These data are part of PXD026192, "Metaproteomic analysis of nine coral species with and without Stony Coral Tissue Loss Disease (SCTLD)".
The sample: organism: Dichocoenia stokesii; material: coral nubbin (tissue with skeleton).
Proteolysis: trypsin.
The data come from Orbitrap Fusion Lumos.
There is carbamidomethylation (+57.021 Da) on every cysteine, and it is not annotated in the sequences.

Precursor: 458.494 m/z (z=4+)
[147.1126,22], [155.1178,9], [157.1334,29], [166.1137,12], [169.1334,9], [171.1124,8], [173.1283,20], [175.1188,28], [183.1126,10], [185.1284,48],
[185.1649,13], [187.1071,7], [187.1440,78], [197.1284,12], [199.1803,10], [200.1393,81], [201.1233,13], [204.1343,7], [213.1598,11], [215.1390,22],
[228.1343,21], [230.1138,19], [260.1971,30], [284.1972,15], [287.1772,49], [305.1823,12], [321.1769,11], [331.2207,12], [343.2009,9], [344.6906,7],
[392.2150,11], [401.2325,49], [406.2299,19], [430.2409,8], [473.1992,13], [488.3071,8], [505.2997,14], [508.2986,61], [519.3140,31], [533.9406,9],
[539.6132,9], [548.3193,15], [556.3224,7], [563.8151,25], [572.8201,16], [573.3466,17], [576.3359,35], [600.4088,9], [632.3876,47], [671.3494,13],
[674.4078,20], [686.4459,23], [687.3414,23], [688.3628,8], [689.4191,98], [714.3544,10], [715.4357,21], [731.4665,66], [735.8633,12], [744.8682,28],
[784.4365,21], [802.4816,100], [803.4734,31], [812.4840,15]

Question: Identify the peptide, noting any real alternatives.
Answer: TLKDNEDTILDLERR (very strong)

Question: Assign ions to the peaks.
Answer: 166.1137: y2^2 | 175.1188: y1 | 187.1440: a2 | 197.1284: b2-H2O | 215.1390: b2 | 287.1772: y4^2 | 331.2207: y2 | 344.6906: y5^2 | 401.2325: y6^2 | 508.2986: y8^2 | 539.6132: y13^3 | 556.3224: y4-NH3 | 573.3466: y4 | 671.3494: y5-NH3 | 735.8633: y12-H2O^2 | 744.8682: y12^2 | 784.4365: y6-NH3

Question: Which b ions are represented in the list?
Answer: b2.

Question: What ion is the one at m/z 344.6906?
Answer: m/z 344.6906 is identified as y5^2, representing the last 5 residues (DLERR), charge 2+.